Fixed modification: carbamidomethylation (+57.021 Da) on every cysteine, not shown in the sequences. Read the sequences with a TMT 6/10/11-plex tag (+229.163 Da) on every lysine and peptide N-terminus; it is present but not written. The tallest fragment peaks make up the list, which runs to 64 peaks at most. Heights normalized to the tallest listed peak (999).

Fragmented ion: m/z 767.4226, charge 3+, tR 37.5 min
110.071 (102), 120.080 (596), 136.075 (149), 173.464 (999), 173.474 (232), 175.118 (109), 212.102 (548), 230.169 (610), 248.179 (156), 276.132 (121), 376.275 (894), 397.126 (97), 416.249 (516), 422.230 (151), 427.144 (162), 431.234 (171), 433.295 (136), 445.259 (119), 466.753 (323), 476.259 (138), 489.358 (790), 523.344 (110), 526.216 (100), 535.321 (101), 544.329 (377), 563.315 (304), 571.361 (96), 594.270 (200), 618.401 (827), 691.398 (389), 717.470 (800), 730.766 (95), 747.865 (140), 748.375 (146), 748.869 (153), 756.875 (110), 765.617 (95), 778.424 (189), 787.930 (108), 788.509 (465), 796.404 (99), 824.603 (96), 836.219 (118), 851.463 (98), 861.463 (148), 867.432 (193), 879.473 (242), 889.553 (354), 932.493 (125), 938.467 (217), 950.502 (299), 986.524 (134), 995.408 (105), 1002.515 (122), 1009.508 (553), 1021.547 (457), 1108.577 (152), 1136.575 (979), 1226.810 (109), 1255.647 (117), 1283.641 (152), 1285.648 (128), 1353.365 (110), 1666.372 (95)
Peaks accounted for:
- y1 +K, 376.28
- y2 +I, 489.36
- y3 +E, 618.40
- y4 +V, 717.47
- y5 +A, 788.51
- y6 +T, 889.55
- b2 +SQ, 445.26
- b3 +V, 544.33
- b4 +F, 691.40
- b5 +S, 778.42
- b6 +T, 879.47
- b7 +A, 950.50
- b8 +A, 1021.55
- b9 +D, 1136.58
- b10 +F, 1283.64
- b6-H2O, 861.46
- b7-H2O, 932.49
- a9, 1108.58
- a10, 1255.65
- internal FQ, 276.13
- Imm-F, 120.08
- whole tag, 230.17
Sequences that fit:
1. SQVFSTAADFQTAVEIK: 99%
PTMs: only the fixed ones
Formula: C98[13C]8H168N22[15N]2O32
Matched intensity: 54%
Order taken from the database: S1-Q2

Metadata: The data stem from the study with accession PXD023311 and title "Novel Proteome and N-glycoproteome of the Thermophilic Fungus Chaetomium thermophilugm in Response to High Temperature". The biological material was derived from Thermochaetoides thermophila. The sample: strain: CGMCC 3.17990; material: mycelium; medium: CCM medium; time: 3 days growth; temperature: 30, 50 and 55 °C mixed in one TMT set; fraction: 8. Digestion of the proteins employed trypsin. Which instrument and fragmentation? Q Exactive Plus and HCD.